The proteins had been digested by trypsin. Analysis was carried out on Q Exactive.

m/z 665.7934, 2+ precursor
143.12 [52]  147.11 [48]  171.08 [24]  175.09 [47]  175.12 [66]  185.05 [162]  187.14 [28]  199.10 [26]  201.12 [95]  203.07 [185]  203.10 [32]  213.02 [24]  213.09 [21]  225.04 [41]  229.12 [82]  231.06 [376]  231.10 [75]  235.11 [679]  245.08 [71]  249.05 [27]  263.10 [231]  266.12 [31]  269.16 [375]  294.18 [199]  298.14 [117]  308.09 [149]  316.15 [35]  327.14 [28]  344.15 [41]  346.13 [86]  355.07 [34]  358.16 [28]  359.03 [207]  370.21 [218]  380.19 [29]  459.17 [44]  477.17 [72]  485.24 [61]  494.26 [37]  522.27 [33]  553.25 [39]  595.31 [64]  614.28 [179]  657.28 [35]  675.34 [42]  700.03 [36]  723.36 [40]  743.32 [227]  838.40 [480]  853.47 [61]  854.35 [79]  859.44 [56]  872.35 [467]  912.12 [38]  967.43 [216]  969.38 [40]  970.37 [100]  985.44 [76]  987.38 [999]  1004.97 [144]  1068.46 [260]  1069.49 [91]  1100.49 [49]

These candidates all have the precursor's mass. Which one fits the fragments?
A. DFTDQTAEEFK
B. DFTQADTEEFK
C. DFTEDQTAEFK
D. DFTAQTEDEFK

C
Counting the matched b and y ions gives 5 for A, 5 for B, 9 for C and 5 for D.

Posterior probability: 99%
Identified fragments: y1 147.11, a2 235.11, b2 263.10, y2 294.18, b3-H2O 346.13, y4 494.26, y5 595.31, p-NH3++ 657.28, y6 723.36, y7 838.40, y8 967.43, y9 1068.46